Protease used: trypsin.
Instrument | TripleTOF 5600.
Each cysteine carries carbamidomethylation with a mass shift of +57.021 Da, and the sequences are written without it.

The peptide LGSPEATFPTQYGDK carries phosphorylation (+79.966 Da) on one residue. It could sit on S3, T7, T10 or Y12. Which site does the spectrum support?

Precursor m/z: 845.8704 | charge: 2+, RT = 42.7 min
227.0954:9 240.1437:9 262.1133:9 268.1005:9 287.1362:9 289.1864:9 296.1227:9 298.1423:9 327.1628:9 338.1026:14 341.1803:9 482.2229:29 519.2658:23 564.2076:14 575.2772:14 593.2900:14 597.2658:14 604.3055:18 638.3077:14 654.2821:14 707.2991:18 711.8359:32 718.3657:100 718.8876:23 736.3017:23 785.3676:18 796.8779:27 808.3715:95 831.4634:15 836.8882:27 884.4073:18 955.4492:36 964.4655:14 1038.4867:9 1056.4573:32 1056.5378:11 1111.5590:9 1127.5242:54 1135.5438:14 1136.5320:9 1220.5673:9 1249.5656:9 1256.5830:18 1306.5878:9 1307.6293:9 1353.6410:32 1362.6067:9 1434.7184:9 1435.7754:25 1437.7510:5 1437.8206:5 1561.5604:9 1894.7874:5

The modification lies on S3, hence LGS[Phospho]PEATFPTQYGDK. Placement on S3 fits y10 at 1127.5242, y11 at 1256.5830 and y12 at 1353.6410; placement on T7 does not. Ion evidence (y7 at 808.3715, y8 at 955.4492 and y10 at 1127.5242) fits S3, not T10. The modification must be on S3, not on Y12, to fit y7 at 808.3715, y8 at 955.4492 and y10 at 1127.5242.

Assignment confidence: 0.99
Marked peaks: y7 at 808.3715; y10 at 1127.5242; y8 at 955.4492; y12 at 1353.6410; y13-H3PO4++ at 711.8359; y4 at 482.2229; parent-H3PO4++ at 796.8779; b7 at 736.3017; b8-H3PO4 at 785.3676; y11 at 1256.5830; b5 at 564.2076; b7-H3PO4 at 638.3077; internal PEA at 298.1423; y9-H2O at 1038.4867; b11-H3PO4 at 1111.5590